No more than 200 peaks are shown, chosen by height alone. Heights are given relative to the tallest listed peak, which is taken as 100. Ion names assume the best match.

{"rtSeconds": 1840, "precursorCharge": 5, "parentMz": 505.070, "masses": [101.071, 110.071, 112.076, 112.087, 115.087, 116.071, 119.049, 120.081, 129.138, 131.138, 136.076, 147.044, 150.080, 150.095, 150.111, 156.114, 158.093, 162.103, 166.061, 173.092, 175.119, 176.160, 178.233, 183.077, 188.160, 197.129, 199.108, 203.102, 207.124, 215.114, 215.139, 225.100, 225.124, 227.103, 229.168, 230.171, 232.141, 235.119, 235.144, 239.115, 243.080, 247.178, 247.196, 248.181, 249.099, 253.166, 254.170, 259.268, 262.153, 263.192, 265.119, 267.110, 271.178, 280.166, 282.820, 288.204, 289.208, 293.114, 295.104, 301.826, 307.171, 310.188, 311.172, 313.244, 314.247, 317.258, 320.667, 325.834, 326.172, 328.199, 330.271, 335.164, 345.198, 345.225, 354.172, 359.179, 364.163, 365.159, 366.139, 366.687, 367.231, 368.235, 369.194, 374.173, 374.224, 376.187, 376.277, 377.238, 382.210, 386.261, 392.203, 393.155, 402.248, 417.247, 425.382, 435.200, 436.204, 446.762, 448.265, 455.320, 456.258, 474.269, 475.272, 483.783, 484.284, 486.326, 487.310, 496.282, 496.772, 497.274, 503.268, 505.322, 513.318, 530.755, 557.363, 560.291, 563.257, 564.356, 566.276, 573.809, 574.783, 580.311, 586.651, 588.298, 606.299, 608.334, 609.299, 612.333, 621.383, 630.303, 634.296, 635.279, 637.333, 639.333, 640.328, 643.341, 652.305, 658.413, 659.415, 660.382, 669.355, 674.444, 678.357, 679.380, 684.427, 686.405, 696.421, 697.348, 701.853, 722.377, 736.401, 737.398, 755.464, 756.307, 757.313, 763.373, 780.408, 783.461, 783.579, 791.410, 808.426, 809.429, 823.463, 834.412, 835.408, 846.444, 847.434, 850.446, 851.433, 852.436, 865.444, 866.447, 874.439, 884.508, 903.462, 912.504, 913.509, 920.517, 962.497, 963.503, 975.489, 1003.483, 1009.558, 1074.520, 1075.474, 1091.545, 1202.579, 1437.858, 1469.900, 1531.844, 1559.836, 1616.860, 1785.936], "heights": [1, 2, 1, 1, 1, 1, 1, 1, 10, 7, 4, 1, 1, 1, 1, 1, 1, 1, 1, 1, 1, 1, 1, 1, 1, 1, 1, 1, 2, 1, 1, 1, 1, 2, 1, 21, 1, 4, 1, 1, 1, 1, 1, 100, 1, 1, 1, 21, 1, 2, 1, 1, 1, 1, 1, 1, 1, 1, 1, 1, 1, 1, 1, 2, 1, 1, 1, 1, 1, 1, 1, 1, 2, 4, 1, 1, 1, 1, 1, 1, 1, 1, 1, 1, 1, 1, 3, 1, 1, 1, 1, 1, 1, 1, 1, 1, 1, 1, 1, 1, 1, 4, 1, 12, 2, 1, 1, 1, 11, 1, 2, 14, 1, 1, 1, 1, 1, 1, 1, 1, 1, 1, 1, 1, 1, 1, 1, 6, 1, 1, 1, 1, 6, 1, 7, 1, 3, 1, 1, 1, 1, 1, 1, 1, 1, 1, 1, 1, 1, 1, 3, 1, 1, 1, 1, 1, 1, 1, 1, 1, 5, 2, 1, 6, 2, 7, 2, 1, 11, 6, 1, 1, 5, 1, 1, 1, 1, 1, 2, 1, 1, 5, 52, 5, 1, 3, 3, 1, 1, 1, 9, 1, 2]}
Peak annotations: 101.071 imm(Q); 110.071 imm(H); 112.087 imm(R-17); 129.138 tag reporter; 131.138 tag reporter; 136.076 imm(Y); 215.114 y2-17; 230.171 tag ion; 232.141 y2; 320.667 b4^2; 328.199 y3-17; 335.164 b7^3; 345.225 y3; 369.194 b5^2; 374.224 b2; 456.258 y4-18; 474.269 y4; 475.272 y4+i; 503.268 b3; 612.333 a4; 637.333 y5; 640.328 b4; 660.382 y9^2; 736.401 y6; 737.398 y6+i; 846.444 a6; 847.434 y7-18; 865.444 y7; 866.447 y7+i; 874.439 b6; 962.497 y8; 963.503 y8+i; 975.489 a7; 1003.483 b7; 1074.520 b8; 1202.579 b9; 1531.844 a10; 1559.836 b10; 1785.936 b12
Rank 1: [+229.1629]-GSEHPHEAQK[+229.1629]PEVYELRG [almost certain]
Mods: a TMT 6/10/11-plex tag on the N-terminus and a TMT 6/10/11-plex tag on K10
Elemental formula: C105[13C]8H175N29[15N]2O34
Intensity explained: 28%
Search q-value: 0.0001
Taxon: Bacillus subtilis
Observed mass: 2520.314 Da

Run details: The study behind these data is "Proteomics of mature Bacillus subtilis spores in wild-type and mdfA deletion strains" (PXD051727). Source organism: Bacillus subtilis PY79. Conditions of this sample: strain: PY79; material: mature spores; extract: high pH reversed-phase peptide fraction; fraction: 3. Protease: trypsin. What were the spectra measured on? Orbitrap Fusion.